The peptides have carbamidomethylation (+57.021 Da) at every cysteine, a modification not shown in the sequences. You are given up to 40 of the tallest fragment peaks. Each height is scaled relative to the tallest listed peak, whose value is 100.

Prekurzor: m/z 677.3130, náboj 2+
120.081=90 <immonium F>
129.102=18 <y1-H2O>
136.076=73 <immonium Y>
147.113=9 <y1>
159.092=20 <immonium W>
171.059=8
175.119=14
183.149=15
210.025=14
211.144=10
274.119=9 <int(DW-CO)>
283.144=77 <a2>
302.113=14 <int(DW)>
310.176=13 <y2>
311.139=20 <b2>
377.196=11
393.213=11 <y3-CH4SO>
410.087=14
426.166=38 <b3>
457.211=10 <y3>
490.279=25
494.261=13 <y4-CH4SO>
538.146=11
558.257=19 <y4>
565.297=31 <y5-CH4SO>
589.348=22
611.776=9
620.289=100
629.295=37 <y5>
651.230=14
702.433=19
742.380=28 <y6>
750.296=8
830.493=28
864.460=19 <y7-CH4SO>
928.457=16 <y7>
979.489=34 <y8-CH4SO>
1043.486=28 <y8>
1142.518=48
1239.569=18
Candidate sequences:
* FYDWIATM[Oxidation]YK: firm, 99%
Modified residues: oxidation on M8
Elemental formula: C66H88N12O17S
Matched intensity: 62%
Bonds covered: 8 of 9
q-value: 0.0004
Residues whose order the peaks leave open: F1-Y2

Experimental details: Conditions of this sample: organism: microbial mat metagenome (Epsilon- and Gammaproteobacteria); material: filamentous microbial biofilm; setting: shallow-water marine gas vent, about 3 m depth; extract: total protein, Laemmli buffer and urea, in-gel trypsin digest; method: label-free nanoLC-MS/MS, C18, Q Exactive HF, data-dependent acquisition. Enzyme used for proteolysis: trypsin.